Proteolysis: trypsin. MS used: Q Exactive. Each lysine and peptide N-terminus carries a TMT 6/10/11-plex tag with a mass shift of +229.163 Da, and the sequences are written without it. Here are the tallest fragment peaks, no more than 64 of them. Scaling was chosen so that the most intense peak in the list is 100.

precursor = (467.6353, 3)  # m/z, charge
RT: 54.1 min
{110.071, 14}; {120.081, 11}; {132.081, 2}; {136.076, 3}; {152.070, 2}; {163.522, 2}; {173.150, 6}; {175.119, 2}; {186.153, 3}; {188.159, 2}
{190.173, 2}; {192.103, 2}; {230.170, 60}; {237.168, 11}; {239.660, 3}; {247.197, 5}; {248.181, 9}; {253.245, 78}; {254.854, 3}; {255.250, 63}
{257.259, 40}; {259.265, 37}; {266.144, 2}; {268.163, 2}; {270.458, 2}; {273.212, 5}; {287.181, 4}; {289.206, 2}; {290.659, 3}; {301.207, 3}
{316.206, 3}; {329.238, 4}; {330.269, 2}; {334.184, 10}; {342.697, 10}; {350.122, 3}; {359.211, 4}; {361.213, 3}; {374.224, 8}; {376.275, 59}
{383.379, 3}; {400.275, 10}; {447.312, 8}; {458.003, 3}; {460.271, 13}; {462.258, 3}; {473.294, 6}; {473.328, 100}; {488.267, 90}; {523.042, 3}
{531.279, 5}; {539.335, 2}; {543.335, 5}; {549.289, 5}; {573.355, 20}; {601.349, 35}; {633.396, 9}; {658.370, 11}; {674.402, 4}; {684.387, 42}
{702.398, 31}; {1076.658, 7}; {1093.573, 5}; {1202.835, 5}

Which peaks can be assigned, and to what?
230.17 [whole tag] | 237.17 [y2(2+)] | 289.21 [a1] | 374.22 [b2] | 376.28 [y1] | 460.27 [a3] | 473.33 [y2] | 488.27 [b3] | 573.36 [a4] | 601.35 [b4] | 674.40 [a5] | 684.39 [b5-18] | 702.40 [b5]

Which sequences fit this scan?
1. SGNITLLPK	near certain